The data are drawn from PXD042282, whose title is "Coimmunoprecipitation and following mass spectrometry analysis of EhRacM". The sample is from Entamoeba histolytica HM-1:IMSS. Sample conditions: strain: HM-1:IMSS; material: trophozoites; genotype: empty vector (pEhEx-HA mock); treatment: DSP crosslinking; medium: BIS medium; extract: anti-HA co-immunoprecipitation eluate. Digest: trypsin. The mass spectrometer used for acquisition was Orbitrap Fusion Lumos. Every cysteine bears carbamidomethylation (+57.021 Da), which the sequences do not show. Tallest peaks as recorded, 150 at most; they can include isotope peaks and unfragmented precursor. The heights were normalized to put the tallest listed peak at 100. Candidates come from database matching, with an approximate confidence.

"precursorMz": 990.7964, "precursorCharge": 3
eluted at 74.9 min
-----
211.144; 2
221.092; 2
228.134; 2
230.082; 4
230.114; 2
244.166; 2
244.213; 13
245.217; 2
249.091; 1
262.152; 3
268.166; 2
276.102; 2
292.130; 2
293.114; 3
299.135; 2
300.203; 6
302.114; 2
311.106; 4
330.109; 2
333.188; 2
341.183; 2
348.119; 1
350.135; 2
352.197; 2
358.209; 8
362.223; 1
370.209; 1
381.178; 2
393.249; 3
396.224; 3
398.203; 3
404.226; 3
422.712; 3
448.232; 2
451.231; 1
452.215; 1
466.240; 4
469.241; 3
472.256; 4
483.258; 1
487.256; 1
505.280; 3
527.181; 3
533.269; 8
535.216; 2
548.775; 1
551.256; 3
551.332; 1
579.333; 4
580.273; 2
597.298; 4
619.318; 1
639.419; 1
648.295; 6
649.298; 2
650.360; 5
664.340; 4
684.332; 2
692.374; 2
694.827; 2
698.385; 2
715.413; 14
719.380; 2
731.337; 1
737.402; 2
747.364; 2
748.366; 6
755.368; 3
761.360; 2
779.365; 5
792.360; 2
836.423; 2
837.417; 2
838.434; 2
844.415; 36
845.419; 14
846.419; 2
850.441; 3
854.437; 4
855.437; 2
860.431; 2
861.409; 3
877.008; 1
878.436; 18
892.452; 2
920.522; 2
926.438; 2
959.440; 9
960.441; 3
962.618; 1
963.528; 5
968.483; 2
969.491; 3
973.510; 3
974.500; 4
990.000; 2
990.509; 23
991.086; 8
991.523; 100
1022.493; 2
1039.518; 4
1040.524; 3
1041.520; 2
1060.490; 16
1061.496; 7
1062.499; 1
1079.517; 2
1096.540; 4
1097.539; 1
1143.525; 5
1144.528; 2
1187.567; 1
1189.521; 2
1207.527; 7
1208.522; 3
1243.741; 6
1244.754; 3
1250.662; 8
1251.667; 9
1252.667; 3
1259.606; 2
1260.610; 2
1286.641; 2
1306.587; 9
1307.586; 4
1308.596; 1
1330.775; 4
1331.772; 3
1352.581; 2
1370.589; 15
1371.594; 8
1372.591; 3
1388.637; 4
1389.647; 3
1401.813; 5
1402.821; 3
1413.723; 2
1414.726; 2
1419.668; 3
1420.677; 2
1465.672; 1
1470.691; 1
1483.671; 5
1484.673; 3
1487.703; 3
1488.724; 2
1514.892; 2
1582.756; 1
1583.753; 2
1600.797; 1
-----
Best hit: NSPVAQSAVNAGYEVIYM[Oxidation]TDPVDEAASR [0.99]
Modified residues: oxidation on M18
Error: -1.3 ppm
Matched intensity: 44%
Backbone bonds with an ion: 24 of 27
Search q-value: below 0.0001
Protein's organism: Entamoeba histolytica
Precursor neutral mass: 2969.367 Da
Order not fixed by the main ion series: N1-P3, S27-R28
Labelled peaks:
internal GY	221.092
internal AAS	230.114
internal M[Oxidation]T	249.091
y2+	262.152
internal PVA	268.166
internal AGY	292.130
internal YE	293.114
b3+	299.135
internal YM[Oxidation]	311.106
y3+	333.188
internal GYE	350.135
a4+	370.209
b4-NH3+	381.178
internal PVAQ	396.224
b4+	398.203
y4+	404.226
y8++	422.712
b5-H2O+	451.231
b5-NH3+	452.215
b5+	469.241
internal PVAQS	483.258
internal YM[Oxidation]TD	527.181
y5+	533.269
b6-NH3+	580.273
b6+	597.298
y6+	648.295
y6+ 13C	649.298
b7+	684.332
y7+	747.364
b8+	755.368
b9-H2O+	836.423
b9-NH3+	837.417
y8+	844.415
y8+ 13C	845.419
y8+ 13C2	846.419
b9+	854.437
b9+ 13C	855.437
y9+	959.440
y9+ 13C	960.441
b10+	968.483
b11-NH3+	1022.493
b11+	1039.518
b11+ 13C	1040.524
b11+ 13C2	1041.520
y10+	1060.490
y10+ 13C	1061.496
y10+ 13C2	1062.499
b12-NH3+	1079.517
b12+	1096.540
b12+ 13C	1097.539
y11-CH4SO+	1143.525
y11-CH4SO+ 13C	1144.528
y11-H2O+	1189.521
y11+	1207.527
y11+ 13C	1208.522
b13+	1259.606
b13+ 13C	1260.610
y12-CH4SO+	1306.587
y12-CH4SO+ 13C	1307.586
y12-CH4SO+ 13C2	1308.596
y12-H2O+	1352.581
y12+	1370.589
y12+ 13C	1371.594
y12+ 13C2	1372.591
b14+	1388.637
b14+ 13C	1389.647
y27-H2O++	1419.668
y13-H2O+	1465.672
b15-NH3+	1470.691
y13+	1483.671
y13+ 13C	1484.673
b15+	1487.703
y14+	1582.756
y14+ 13C	1583.753
b16+	1600.797